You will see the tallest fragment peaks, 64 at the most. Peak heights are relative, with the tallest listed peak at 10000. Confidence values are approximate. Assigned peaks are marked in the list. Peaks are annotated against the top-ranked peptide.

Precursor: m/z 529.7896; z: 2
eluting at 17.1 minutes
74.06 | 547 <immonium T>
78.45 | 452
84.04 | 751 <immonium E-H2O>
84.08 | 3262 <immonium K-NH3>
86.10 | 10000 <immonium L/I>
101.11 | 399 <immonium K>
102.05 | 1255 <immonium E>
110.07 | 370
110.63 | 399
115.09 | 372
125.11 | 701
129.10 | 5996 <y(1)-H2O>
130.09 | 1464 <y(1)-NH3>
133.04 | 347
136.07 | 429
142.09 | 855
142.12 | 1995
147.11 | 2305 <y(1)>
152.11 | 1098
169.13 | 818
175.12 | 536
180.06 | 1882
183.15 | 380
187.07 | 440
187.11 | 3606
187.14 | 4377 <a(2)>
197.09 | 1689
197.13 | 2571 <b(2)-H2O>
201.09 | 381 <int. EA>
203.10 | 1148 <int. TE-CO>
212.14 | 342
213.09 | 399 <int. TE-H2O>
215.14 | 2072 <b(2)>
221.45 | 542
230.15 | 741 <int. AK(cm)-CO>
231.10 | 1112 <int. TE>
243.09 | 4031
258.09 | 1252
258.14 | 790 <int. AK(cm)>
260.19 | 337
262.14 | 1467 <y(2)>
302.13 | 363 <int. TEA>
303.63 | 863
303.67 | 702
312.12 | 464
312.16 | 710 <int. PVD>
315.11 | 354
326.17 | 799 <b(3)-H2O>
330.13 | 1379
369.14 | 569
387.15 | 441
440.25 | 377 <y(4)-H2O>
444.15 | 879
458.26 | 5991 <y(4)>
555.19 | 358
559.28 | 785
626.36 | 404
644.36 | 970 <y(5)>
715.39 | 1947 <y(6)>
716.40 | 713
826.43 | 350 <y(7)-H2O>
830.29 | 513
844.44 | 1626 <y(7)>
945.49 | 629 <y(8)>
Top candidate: LTEAK(cm)PVDK (confidence 75%)
Precursor neutral mass: 1057.565 Da

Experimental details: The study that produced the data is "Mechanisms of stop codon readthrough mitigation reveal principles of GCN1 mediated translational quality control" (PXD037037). Species in the dataset: Caenorhabditis elegans and Homo sapiens. The proteins had been digested by trypsin. Setup: Q Exactive HF, HCD.